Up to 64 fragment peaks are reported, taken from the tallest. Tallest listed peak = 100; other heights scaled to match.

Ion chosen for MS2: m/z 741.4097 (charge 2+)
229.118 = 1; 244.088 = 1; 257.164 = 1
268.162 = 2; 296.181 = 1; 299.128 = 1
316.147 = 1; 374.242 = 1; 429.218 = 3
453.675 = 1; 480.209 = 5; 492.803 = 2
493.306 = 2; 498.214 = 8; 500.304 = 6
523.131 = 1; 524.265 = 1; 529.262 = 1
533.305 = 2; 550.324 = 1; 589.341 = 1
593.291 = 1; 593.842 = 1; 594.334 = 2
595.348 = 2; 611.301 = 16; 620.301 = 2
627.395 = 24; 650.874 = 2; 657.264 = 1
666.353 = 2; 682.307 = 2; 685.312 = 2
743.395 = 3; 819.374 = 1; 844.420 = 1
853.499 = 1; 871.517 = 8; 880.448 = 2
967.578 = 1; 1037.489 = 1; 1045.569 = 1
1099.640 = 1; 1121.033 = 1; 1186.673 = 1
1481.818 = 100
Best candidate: (pyro)-QALSDLMIKPVQR
How sure: 0.90
Molecular formula: C65H112N18O19S
Calculated mass: 1480.8072 Da
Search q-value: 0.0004
Protein: Rho guanine nucleotide exchange factor 17 (ARHGEF17, Q96PE2)
Protein positions: 1200-1212
Measured neutral mass: 1480.805 Da
Peak annotations: 268.162 (a3) | 480.209 (b5-H2O) | 492.803 (y8(2+)) | 493.306 (y8(2+) iso1) | 498.214 (b5) | 550.324 (y9(2+)) | 593.291 (b6-H2O) | 593.842 (y10(2+)) | 611.301 (b6) | 627.395 (y5) | 871.517 (y7) | 967.578 (y8-NH3) | 1099.640 (y9) | 1186.673 (y10) | 1481.818 (prec)

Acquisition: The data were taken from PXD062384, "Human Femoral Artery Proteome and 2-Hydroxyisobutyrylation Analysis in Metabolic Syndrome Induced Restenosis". Species of origin: Homo sapiens. The digest was prepared with trypsin. Measured on timsTOF Pro. The peak lists were processed by MaxQuant, which moves fragments of known charge to their 1+ m/z.